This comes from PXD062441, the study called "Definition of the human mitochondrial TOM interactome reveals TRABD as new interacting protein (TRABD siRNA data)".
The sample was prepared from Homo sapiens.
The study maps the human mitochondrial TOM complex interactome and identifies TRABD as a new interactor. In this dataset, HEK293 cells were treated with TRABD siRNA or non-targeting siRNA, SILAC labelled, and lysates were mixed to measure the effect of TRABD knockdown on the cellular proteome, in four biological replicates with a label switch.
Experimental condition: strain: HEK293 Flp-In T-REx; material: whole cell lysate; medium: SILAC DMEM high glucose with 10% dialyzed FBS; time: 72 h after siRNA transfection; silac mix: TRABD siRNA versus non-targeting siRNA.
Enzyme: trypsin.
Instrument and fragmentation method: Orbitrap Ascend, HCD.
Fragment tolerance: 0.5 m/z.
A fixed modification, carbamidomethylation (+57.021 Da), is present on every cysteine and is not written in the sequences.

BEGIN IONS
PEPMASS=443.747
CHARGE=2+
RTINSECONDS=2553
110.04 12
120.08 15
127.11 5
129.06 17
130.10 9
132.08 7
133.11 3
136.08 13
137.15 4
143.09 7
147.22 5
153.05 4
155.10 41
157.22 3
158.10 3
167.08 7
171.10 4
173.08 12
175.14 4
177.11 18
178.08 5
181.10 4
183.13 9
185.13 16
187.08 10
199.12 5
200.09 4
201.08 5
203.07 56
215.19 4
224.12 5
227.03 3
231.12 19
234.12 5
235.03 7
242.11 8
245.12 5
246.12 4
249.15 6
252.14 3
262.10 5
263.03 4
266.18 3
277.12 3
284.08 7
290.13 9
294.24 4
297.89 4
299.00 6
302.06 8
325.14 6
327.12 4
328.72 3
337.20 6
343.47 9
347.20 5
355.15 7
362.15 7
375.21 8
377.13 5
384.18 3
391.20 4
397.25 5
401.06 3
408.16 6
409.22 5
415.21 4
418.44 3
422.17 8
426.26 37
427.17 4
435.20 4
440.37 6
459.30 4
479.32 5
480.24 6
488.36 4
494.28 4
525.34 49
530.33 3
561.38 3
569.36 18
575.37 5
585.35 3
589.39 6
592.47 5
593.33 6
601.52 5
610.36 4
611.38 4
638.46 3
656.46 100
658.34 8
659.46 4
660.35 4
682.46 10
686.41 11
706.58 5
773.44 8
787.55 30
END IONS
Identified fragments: 185.13: y(1) +R(+10), 242.11: y(2) +G, 355.15: y(3) +L, 426.26: y(4) +A, 525.34: y(5) +V, 656.46: y(6) +M, 787.55: y(7) +M, 231.12: b(2) +VM, 362.15: b(3) +M, 167.08: y(1)-H2O, 224.12: y(2)-H2O, 337.20: y(3)-H2O, 203.07: a(2), 427.17: y(4) isotope
Best hit: VMMVALGR(+10), probability 99%
Chemical formula: C31[13C]6H69N7[15N]4O9S2 | Explained intensity: 39% | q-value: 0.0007 | Stretches of unproven order: none